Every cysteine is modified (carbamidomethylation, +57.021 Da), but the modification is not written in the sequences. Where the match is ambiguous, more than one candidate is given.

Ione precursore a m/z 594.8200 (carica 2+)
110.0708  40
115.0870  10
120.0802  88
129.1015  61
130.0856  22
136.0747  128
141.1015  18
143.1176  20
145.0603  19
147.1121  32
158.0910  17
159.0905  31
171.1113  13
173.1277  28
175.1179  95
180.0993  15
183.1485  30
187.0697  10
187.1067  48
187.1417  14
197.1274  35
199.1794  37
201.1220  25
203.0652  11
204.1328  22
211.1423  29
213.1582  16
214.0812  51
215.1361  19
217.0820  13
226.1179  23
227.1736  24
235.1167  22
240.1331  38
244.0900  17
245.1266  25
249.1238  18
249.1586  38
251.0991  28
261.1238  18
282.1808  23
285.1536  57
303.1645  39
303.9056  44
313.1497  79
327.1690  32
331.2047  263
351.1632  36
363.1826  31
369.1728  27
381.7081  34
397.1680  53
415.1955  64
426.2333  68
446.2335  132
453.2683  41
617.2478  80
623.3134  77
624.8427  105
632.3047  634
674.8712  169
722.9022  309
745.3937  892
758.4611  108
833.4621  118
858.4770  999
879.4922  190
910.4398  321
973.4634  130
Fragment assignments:
b2	145.0603
y1-17	158.0910
imm(W)	159.0905
y1	175.1179
internal SV	187.1067
internal LL-28	199.1794
internal VL	213.1582
b3-18	214.0812
internal LL	227.1736
b4-18	313.1497
y3	331.2047
internal LWD	415.1955
b5-18	426.2333
y4	446.2335
y5	632.3047
y6	745.3937
y7	858.4770
Plausible peptides:
1. SGSVLLWDVGR (prob. 0.99)
Mods: none
Theoretical neutral mass: 1187.6299 Da
Precursor mass error: -3.7 ppm
Matched intensity: 54%
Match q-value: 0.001
Protein: Uncharacterized protein (PPAR00522_LOCUS17238, A0A7S0VBG0)
Location: 38-48
Measured neutral mass: 1187.625 Da
Residues whose order the peaks leave open: S1-G2, S3-V4, V9-G10

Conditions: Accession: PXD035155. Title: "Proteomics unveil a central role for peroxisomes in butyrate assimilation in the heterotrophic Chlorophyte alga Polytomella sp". Material from Polytomella sp. SAG 198.80 was analysed. Recorded for this sample: strain: SAG 198.80; material: cells; medium: HAP medium with acetate (1 gC/L); time: exponential growth phase. Proteolytic enzyme: trypsin. Instrument used: Q Exactive HF.